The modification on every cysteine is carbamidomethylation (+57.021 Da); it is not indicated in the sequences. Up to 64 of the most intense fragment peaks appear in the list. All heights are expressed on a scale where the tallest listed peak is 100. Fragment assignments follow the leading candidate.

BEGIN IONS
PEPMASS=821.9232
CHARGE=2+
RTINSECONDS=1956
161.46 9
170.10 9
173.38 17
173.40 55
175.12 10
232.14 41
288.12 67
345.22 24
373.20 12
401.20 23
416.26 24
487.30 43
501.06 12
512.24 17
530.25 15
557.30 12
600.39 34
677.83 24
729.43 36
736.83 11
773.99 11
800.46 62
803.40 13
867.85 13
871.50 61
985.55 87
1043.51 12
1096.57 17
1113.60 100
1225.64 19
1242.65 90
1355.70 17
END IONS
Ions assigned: 175.12 = y1 +R, 232.14 = y2 +G, 345.22 = y3 +I, 416.26 = y4 +A, 487.30 = y5 +A, 600.39 = y6 +I, 729.43 = y7 +Q[+0.9840], 800.46 = y8 +A, 871.50 = y9 +A, 985.55 = y10 +N, 1113.60 = y11 +Q, 557.30 = y11(2+), 1242.65 = y12 +E, 288.12 = b3 +SEA, 401.20 = b4 +L, 530.25 = b5 +E, 1096.57 = y11-NH3, 512.24 = b5-H2O
Potential peptides:
- SEALEQNAAQ[+0.9840]IAAIGR | 99%
Mods: deamidation on Q10; Monoisotopic mass: 1641.8322 Da; Precursor mass error: -0.2 ppm; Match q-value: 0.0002; Protein: DNA recombination protein RmuC (rmuC, A0A0D8FXR2); Protein positions: 336-351; Organism: Ferrimicrobium acidiphilum; Neutral mass: 1641.832 Da

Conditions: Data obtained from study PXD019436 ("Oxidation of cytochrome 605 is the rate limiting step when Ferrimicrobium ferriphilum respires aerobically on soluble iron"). Organism of origin: Ferrimicrobium acidiphilum DSM 19497. Experimental condition: run type: fraction series; strain: DSM 19497; material: cells; fraction: basic reverse phase fraction 07. The proteins underwent trypsin digestion. Tandem mass spectra were obtained on Orbitrap Fusion by means of HCD fragmentation.